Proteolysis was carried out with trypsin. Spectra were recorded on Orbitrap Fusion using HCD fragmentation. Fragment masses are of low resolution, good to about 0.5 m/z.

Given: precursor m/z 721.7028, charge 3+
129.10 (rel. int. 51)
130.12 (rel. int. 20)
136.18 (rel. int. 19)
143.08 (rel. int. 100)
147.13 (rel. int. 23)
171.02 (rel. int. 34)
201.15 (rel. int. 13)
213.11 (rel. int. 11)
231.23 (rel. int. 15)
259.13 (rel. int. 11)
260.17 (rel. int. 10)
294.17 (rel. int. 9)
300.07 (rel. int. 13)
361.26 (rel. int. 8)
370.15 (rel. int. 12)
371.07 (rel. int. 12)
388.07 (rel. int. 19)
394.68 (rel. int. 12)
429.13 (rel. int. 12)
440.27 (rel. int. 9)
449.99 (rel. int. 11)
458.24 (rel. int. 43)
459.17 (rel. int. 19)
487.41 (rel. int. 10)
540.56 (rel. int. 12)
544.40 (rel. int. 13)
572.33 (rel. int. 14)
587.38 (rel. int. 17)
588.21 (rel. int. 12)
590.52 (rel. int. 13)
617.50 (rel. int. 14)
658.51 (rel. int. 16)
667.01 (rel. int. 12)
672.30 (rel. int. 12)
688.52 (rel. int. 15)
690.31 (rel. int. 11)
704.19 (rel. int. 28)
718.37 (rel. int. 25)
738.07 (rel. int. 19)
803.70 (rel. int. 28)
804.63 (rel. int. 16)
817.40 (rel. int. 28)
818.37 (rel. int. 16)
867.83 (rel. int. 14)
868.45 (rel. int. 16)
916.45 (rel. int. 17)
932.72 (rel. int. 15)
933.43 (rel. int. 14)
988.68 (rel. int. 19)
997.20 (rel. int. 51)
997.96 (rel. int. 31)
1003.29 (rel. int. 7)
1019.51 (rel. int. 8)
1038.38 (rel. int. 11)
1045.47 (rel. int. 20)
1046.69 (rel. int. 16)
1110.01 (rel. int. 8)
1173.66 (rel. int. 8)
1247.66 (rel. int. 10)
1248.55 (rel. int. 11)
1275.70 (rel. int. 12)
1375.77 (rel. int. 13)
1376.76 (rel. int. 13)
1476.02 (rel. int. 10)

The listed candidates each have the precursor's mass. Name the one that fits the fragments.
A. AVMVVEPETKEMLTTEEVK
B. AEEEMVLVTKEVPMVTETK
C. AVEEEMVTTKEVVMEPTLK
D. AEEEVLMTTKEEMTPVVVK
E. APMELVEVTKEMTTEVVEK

Best fit: C

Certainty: very high
Ion assignments:
a2 143.08
y1-H2O 129.10
y17++ 997.20
y4 458.24
b2 171.02
y14++ 803.70
y7 817.40
y6 718.37
y1 147.13
y9 1045.47
y13++ 738.07
y5 or y10++ 587.38
y8 916.45
y15++ 868.45
y7 isotope 818.37
y16++ 932.72
y12++ 688.52
b3 300.07
y12 1375.77
y12 isotope 1376.76
b4 429.13
y2 260.17
b11 1247.66
y4-H2O 440.27
y5++ 294.17
y3 361.26
y10 1173.66